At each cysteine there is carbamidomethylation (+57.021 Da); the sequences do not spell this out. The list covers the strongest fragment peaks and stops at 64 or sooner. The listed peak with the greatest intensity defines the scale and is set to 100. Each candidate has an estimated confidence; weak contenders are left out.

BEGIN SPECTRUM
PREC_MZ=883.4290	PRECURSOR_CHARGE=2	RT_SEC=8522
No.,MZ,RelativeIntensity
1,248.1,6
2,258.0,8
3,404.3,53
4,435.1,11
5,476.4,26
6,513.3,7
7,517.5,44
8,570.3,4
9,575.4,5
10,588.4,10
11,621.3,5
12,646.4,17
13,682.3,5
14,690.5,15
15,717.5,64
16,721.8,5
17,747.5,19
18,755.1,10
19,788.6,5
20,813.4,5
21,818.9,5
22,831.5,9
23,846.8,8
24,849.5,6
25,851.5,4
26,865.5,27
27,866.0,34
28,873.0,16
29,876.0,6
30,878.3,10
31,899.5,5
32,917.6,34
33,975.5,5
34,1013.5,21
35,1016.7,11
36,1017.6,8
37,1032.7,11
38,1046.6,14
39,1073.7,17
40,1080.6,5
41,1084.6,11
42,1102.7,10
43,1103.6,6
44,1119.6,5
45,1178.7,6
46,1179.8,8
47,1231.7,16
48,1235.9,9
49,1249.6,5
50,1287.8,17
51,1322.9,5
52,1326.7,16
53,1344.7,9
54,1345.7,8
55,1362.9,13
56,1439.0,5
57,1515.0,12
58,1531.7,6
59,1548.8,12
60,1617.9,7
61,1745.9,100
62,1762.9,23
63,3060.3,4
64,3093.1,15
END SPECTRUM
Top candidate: EQADSGFNSIAEIWAK - 99%
Mods: none | Elemental formula: C78H116N20O27 | Theoretical neutral mass: 1764.8319 Da | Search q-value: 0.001 | From protein: Uncharacterized protein (dnl_24960, A0A975GGF0) | Residues: 25-40 | Organism: Desulfonema limicola | Order taken from the database: A3-D4, F7-N8, S9-I10, A15-K16
Assignments: 258.0: b2 | 404.3: y3 | 513.3: b5-18 | 517.5: y4 | 570.3: b6-18 | 588.4: b6 | 646.4: y5 | 717.5: y6 | 755.1: y14^2 | 818.9: y15^2 | 831.5: b8-18 | 849.5: b8 | 899.5: y8-18 | 917.6: y8 | 1032.7: b10-17 | 1102.7: b11-18 | 1178.7: y10 | 1231.7: b12-18 | 1235.9: y11 | 1249.6: b12 | 1322.9: y12 | 1344.7: b13-18 | 1362.9: b13 | 1531.7: b14-17 | 1548.8: b14

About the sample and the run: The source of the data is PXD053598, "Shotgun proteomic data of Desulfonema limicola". Taxonomy: Desulfonema limicola str. Jadebusen. Sample conditions: strain: Jadebusen; material: cells; extract: whole-cell urea/thiourea lysate, tryptic in-solution digest (shotgun). The proteins underwent trypsin digestion. The instrument in this experiment was Bruker Daltonics amaZon series. MS2 resolution: low (0.5 m/z tolerance).